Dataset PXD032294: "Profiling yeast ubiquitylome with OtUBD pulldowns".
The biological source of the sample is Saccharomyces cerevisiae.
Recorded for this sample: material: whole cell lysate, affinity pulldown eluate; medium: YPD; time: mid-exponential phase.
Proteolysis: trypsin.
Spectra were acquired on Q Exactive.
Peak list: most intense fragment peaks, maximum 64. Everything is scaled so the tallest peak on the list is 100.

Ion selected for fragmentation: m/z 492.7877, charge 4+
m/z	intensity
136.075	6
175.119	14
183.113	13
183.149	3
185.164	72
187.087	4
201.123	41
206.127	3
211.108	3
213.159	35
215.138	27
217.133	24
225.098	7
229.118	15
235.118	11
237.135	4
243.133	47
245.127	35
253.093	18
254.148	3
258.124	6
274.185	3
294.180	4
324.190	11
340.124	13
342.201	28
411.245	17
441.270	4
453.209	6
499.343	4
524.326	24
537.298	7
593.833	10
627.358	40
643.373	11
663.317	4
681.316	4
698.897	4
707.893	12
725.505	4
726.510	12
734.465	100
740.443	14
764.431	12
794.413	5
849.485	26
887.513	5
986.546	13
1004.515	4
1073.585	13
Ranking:
1. VLEVLEVLSHDPIIHVR	confident
PTMs: none | Formula: C90H150N24O25 | Calculated mass: 1967.1204 Da | Share of listed intensity explained: 76% | Taxon: Saccharomyces cerevisiae | Observed mass: 1967.122 Da
Peak assignments:
175.119  y1
274.185  y2
411.245  y3
206.127  y3++
524.326  y4
734.465  y6
849.485  y7
986.546  y8
1073.585  y9
537.298  y9++
593.833  y10++
643.373  y11++
707.893  y12++
764.431  y13++
213.159  b2
342.201  b3
441.270  b4
698.897  y12-H2O++
324.190  b3-H2O
185.164  a2
183.113  internal LS-H2O
201.123  internal LS
211.108  internal EV-H2O
215.138  internal LE-CO
225.098  internal SH
229.118  internal EV
237.135  internal HV
243.133  internal LE
253.093  internal HD
340.124  internal SHD
453.209  internal LSHD